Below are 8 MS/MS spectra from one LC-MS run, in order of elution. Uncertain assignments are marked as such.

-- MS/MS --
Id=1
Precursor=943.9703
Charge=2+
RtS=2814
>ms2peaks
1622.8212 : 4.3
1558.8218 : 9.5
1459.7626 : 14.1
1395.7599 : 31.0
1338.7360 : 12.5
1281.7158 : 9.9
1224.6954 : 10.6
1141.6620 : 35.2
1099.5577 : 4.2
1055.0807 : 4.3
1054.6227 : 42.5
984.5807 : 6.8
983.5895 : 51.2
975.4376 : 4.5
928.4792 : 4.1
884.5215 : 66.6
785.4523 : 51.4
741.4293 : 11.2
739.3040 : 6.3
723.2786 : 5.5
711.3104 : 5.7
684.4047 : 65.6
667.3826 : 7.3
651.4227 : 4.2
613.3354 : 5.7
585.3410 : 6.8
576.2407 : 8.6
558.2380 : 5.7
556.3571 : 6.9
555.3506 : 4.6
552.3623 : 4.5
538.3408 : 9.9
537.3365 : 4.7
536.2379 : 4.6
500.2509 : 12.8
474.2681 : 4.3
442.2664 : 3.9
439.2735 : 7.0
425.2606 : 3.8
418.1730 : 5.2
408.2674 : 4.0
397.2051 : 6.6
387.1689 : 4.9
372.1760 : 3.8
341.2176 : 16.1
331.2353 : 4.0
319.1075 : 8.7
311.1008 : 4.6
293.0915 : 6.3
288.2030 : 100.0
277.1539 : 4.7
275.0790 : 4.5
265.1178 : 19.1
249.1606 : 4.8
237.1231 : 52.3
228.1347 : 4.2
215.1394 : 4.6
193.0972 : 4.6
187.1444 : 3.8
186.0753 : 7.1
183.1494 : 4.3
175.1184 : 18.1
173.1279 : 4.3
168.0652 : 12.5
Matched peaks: y1 +R = 175.1184, y2 +I = 288.2030, y4 +AD = 474.2681, y6 +PI = 684.4047, y7 +T = 785.4523, y8 +V = 884.5215, y9 +V = 983.5895, y10 +A = 1054.6227, y11 +S = 1141.6620, y15 = 1459.7626, y16 +Y = 1622.8212, b2 +TY = 265.1178, y6-NH3 = 667.3826, y12-CH4SO = 1224.6954, y13-CH4SO = 1281.7158, y14-CH4SO = 1338.7360, y15-CH4SO = 1395.7599, y16-CH4SO = 1558.8218, a2 = 237.1231, internal GGGM[+15.9949] = 319.1075
Interpretation: TYYGGGM[+15.9949]SAVVTPIADIR (confidence 99%)
Explained intensity: 70%
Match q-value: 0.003
Order taken from the database: T1-Y2, G4-M7, P13-I14, A15-D16

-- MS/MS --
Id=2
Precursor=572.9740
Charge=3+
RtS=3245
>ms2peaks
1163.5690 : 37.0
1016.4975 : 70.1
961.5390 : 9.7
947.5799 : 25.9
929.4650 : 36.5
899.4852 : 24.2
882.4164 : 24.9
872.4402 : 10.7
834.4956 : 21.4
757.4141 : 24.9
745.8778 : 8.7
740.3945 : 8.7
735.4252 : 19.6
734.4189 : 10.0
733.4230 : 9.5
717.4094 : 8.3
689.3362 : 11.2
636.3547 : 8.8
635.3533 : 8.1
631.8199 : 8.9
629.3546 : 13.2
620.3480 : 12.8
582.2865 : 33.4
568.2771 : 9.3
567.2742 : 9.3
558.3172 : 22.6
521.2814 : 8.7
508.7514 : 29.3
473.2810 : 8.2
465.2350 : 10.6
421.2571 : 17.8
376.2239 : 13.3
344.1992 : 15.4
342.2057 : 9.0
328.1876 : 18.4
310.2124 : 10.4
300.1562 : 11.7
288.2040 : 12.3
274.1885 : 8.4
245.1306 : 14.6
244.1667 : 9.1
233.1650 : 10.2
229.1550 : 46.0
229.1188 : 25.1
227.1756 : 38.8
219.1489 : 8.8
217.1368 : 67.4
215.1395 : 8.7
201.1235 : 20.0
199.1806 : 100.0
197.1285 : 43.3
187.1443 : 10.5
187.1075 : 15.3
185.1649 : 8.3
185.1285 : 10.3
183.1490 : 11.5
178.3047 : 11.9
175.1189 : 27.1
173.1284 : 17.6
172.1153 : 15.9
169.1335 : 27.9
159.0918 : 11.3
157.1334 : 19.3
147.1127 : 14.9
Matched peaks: y1 +R = 175.1189, y2 +V = 274.1885, y3 +F = 421.2571, y4 +H = 558.3172, y5 +A = 629.3546, y6 +Q = 757.4141, y7 +N[+0.9840] = 872.4402, y8 +G = 929.4650, y8²⁺ = 465.2350, y9 +S = 1016.4975, y9²⁺ = 508.7514, y10 +F = 1163.5690, y10²⁺ = 582.2865, y11²⁺ +V = 631.8199, y12²⁺ +D = 689.3362, y13²⁺ +L = 745.8778, b2 +LI = 227.1756, y6-NH3 = 740.3945, a2 = 199.1806, internal LD-CO = 201.1235, internal LD = 229.1188, internal LDV = 328.1876, internal ILD = 342.2057
Interpretation: LILDVFSGN[+0.9840]QAHFVR (confidence 99%)
Explained intensity: 47%
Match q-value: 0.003
Order taken from the database: none

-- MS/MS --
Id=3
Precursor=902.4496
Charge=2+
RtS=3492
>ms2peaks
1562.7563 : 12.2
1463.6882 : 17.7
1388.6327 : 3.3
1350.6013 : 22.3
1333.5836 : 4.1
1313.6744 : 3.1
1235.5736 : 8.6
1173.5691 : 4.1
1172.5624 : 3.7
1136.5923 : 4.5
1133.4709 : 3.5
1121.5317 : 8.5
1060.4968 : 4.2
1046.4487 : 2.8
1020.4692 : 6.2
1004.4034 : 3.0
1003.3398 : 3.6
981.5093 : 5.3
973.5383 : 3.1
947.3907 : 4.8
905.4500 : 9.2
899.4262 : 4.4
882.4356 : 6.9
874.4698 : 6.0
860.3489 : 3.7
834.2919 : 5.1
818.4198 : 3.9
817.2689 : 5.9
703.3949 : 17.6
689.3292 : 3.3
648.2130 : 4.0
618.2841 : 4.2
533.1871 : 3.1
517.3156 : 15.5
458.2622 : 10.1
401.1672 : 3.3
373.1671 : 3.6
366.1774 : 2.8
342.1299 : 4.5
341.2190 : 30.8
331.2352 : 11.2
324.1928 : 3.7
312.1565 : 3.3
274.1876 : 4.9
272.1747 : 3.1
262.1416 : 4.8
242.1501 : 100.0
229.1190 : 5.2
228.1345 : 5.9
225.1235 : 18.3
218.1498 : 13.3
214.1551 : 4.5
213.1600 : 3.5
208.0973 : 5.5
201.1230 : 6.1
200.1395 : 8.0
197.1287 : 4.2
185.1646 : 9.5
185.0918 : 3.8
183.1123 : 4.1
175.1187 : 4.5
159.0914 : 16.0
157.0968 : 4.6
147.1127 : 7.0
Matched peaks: none made
Interpretation: no peptide assigned

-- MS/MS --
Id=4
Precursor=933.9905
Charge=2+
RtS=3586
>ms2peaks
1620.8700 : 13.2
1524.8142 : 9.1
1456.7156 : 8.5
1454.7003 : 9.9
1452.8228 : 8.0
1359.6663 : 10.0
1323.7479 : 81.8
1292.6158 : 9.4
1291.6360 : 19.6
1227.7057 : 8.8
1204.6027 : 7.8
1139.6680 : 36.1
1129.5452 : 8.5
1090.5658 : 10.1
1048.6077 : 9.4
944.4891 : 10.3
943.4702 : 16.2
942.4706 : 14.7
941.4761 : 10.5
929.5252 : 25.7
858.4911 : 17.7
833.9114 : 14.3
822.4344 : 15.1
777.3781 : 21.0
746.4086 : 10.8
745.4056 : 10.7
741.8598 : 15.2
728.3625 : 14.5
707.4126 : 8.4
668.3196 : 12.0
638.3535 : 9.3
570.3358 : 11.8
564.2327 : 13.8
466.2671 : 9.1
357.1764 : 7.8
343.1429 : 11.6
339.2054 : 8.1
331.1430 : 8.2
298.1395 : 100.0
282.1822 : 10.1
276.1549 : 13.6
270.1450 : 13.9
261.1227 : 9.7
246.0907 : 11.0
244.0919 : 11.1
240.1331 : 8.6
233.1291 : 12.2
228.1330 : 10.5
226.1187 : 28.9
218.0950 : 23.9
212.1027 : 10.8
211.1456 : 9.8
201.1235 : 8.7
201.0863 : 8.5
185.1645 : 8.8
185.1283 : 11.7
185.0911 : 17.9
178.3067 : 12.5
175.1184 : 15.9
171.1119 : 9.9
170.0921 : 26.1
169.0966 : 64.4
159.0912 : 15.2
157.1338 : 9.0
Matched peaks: y2 +EK = 276.1549, y6 = 745.4056, y7 +L = 858.4911, y8 +A = 929.5252, y10 +PL = 1139.6680, y10²⁺ = 570.3358, y12 +PS = 1323.7479, y15 +PAE = 1620.8700, b2 +NM = 246.0907, b3 +P = 343.1429, a2 = 218.0950, internal PLA = 282.1822, internal PAE = 298.1395, internal LQD = 357.1764, internal PSPLA = 466.2671, internal PLALQD = 638.3535, y6 iso1 = 746.4086
Interpretation: NMPAEPSPLALQDLIEK with an M+1 precursor (confidence 99%)
Explained intensity: 39%
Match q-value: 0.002
Order taken from the database: N1-M2, A4-E5, P6-S7, P8-L9, Q12-I15, E16-K17

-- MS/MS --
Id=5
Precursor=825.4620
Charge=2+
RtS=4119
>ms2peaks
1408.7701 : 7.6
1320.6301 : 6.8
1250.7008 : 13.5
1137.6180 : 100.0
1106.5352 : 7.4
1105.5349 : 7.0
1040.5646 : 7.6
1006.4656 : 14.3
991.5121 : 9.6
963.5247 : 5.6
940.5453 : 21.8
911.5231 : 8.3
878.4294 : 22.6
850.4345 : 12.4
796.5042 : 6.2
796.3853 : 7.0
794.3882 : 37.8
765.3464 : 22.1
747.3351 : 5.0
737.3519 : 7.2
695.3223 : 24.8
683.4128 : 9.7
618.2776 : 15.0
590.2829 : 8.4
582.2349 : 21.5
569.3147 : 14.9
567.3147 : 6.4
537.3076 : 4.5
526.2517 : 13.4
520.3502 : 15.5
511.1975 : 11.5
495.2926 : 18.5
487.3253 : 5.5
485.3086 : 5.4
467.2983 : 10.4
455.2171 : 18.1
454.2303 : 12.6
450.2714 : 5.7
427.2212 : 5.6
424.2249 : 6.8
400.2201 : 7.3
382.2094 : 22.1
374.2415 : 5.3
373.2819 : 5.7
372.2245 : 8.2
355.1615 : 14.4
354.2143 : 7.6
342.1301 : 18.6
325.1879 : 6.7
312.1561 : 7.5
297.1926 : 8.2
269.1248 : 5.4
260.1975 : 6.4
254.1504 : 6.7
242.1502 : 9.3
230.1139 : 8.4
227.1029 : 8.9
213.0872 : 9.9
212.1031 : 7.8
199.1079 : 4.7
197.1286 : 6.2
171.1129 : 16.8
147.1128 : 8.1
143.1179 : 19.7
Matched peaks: none made
Interpretation: none found

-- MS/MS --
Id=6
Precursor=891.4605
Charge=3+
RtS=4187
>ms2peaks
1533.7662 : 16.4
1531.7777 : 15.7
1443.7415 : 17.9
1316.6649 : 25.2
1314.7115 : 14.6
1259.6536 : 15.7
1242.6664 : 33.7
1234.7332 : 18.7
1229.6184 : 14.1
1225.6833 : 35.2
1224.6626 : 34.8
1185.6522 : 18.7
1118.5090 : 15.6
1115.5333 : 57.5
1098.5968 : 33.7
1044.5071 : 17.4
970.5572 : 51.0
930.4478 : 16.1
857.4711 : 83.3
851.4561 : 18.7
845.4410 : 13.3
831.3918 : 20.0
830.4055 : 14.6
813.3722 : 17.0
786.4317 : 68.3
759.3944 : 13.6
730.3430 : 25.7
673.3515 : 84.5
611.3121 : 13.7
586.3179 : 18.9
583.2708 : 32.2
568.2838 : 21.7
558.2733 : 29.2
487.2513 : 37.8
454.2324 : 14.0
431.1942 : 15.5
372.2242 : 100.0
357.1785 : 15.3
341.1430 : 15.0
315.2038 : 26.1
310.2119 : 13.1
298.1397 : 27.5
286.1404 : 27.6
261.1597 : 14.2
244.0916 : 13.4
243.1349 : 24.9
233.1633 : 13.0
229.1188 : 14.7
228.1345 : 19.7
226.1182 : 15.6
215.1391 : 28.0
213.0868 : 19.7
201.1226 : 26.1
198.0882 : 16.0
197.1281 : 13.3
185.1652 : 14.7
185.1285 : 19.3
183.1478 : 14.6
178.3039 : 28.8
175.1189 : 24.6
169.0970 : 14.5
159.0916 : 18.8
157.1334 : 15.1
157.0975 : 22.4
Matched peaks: y3 +PAK = 315.2038, y4 +G = 372.2242, y5 +D = 487.2513, y6 +V = 586.3179, y7 +S = 673.3515, y8 +L = 786.4317, y9 +A = 857.4711, y10 +L = 970.5572, y13 +SGA = 1185.6522, y14 +G = 1242.6664, b2 +VG = 157.0975, b3 +E = 286.1404, b4 +A = 357.1785, y2-NH3 = 201.1226, y14-H2O = 1224.6626, internal AL-CO = 157.1334, internal PA = 169.0970, internal AL = 185.1285, internal GPA = 226.1182, internal DGPA = 341.1430
Interpretation: VGEAAE[+14.0157]FTVNALE[+14.0157]AGSGALALSVDGPAK (confidence 75%)

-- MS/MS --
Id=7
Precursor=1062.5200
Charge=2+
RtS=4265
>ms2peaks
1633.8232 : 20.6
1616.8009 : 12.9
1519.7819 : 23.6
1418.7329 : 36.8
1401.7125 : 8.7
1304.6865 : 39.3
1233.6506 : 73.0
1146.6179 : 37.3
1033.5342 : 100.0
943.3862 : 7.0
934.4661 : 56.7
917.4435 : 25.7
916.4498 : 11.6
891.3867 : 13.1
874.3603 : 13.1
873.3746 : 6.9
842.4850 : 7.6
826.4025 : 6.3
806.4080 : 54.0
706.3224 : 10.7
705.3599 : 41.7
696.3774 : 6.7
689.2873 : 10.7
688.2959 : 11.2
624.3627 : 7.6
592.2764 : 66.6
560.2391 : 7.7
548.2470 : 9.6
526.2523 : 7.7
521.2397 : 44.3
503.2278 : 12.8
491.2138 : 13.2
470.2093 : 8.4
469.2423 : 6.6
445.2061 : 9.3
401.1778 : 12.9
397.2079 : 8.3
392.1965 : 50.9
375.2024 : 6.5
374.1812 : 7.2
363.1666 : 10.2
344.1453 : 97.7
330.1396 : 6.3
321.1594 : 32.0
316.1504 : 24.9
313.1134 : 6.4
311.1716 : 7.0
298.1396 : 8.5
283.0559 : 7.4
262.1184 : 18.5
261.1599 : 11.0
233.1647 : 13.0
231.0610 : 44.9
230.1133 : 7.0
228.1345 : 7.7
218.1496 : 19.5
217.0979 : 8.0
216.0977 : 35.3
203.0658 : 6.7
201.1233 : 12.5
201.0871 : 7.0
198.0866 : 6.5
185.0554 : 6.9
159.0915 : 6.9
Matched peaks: y2 +AK = 218.1496, y3 +C = 321.1594, y4 +A = 392.1965, y5 +E = 521.2397, y6 +A = 592.2764, y7 +L = 705.3599, y8 +T = 806.4080, y9 +Q = 934.4661, y10 +V = 1033.5342, y11 +I = 1146.6179, y12 +S = 1233.6506, y13 +A = 1304.6865, y14 +N = 1418.7329, y15 +T = 1519.7819, y16 +N = 1633.8232, b2 +DD = 231.0610, b3 +L = 344.1453, b4 +F = 491.2138, b8 = 891.3867, y2-NH3 = 201.1233, y5-H2O = 503.2278, y9-H2O = 916.4498, y9-NH3 = 917.4435, y14-NH3 = 1401.7125, y16-NH3 = 1616.8009, b6-H2O = 688.2959, b8-H2O = 873.3746, b8-NH3 = 874.3603, a2 = 203.0658, a3 = 316.1504, internal NT-H2O = 198.0866, internal AE = 201.0871, internal NT = 216.0977, internal VQ = 228.1345, internal QT = 230.1133, internal LF-CO = 233.1647, internal LF = 261.1599, internal FN = 262.1184, internal NTN = 330.1396, internal FNT = 363.1666, internal LFN = 375.2024, internal NTNA = 401.1778
Interpretation: DDLFNTNASIVQTLAEACAK (confidence 99%)
Explained intensity: 87%
Order taken from the database: A19-K20

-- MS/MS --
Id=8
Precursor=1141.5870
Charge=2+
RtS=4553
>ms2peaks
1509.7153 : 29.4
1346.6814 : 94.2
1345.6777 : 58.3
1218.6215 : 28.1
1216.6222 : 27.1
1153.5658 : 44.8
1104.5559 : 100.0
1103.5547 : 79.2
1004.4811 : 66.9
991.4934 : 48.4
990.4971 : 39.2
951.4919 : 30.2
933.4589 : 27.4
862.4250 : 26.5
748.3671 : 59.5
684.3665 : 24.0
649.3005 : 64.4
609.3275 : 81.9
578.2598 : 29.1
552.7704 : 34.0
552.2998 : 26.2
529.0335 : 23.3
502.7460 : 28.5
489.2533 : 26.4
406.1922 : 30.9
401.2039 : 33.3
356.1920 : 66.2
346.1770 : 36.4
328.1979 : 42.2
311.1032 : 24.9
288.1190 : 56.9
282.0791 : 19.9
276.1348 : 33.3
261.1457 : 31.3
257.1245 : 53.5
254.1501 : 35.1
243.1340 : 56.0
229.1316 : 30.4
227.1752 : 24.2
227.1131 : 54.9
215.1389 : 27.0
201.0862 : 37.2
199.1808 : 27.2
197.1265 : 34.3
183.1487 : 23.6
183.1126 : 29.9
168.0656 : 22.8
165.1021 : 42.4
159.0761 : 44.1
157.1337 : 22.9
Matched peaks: y2 +LE = 261.1457, b5 = 356.1920, b9 = 862.4250, b10 +A = 933.4589, b11 +A = 1004.4811, b12 +V = 1103.5547, b13 +L = 1216.6222, b14 +E = 1345.6777, y2-H2O = 243.1340, a5 = 328.1979, internal GAGA = 257.1245, internal SAE = 288.1190, internal LSAE = 401.2039, internal PVYM[+15.9949]A = 578.2598, internal PVYM[+15.9949]AA = 649.3005, b12 iso1 = 1104.5559, b14 iso1 = 1346.6814
Interpretation: VGAGAPVYM[+15.9949]AAVLEYLSAEILE (confidence 90%)
Explained intensity: 45%
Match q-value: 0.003
Order taken from the database: V1-A5, P6-M9, Y15-I20, L21-E22

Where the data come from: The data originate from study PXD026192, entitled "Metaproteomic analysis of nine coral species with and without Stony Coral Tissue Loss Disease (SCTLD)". Enzyme: trypsin. Instrument used: Orbitrap Fusion Lumos.